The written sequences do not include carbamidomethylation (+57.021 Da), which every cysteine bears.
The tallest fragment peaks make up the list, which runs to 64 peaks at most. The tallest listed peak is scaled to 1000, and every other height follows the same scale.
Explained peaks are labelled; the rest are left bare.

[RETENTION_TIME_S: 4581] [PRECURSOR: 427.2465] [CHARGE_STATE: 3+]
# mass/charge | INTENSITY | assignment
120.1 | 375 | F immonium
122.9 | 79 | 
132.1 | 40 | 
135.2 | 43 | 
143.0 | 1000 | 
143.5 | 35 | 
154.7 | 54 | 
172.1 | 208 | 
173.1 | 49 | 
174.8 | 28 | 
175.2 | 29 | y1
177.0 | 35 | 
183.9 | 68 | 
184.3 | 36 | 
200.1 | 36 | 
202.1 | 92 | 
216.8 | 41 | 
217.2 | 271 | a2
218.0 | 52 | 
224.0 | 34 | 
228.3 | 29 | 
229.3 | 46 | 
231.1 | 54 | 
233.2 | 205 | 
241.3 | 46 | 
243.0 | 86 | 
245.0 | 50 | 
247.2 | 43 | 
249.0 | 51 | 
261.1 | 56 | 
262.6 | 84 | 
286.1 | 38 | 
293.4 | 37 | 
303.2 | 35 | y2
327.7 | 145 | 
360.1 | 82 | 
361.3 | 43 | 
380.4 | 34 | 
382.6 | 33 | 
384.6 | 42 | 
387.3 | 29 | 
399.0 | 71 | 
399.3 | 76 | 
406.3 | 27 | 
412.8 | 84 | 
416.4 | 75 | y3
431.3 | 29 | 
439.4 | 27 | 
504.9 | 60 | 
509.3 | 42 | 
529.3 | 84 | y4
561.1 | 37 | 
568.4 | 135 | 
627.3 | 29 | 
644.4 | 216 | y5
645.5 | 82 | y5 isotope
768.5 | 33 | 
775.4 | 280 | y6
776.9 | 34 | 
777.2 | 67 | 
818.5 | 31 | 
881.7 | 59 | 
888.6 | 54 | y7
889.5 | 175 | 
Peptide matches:
  MIFLMDLLKR [confident, 99%]
Molecular formula: C59H102N14O13S2
Monoisotopic mass: 1278.7192 Da
Error: -1.2 ppm
Bond coverage: 7 of 9
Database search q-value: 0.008
Protein match: DNA excision repair protein ERCC-6-like (ERCC6L, Q2NKX8)
Species: Homo sapiens

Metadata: Source species: Homo sapiens. Experimental condition: strain: U2OS; material: cell lysate immunoprecipitate; treatment: untreated control; antibody: control IgG; extract: immunoprecipitation, on-bead digestion. The proteins underwent trypsin digestion. The measurements used Orbitrap Fusion Lumos as the mass spectrometer and HCD for fragmentation. Low-resolution MS/MS; allow 0.5 m/z on fragment masses.